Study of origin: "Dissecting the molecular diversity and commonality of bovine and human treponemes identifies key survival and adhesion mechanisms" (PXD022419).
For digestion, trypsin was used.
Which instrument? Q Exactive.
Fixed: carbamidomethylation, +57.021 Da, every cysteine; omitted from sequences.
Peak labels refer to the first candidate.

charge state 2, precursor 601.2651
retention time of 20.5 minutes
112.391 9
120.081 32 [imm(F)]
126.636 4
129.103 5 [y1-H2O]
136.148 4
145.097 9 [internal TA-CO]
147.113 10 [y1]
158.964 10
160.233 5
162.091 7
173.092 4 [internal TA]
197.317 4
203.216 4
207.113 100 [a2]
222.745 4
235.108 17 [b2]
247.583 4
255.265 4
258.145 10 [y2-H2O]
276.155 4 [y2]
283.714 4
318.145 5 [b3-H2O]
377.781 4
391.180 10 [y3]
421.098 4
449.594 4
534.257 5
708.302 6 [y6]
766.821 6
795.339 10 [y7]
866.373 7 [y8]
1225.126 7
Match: SFTASTSEDEK - near certain, 99%
PTMs: none
Formula: C49H76N12O23
Monoisotopic mass: 1200.5146 Da
Mass error: +0.8 ppm
Protein match: prolyl oligopeptidase (TPE_0822, S5ZYW0)
Protein positions: 227-237